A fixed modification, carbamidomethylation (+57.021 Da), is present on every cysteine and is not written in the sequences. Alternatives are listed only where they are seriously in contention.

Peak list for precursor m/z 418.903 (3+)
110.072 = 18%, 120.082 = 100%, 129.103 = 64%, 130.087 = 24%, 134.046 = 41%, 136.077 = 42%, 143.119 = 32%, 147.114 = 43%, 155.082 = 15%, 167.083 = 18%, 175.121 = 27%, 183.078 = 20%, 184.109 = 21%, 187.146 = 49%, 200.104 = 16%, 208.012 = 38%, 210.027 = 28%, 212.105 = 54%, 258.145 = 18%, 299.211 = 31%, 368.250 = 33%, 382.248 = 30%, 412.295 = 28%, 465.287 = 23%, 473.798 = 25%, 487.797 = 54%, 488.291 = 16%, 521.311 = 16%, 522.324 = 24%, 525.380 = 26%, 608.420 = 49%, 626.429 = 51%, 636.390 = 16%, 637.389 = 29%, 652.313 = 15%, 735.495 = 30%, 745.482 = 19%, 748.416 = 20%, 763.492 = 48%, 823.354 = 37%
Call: KGPFADEHLLK (45%)
Observed mass: 1253.687 Da
Peaks accounted for: 120.082 -> immonium F, 129.103 -> y(1)-H2O, 187.146 -> y(3)^2, 147.114 -> y(1), 130.087 -> y(1)-NH3, 110.072 -> immonium H

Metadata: The protease here was trypsin. Precursors were fragmented using HCD; instrument: Orbitrap Fusion Lumos.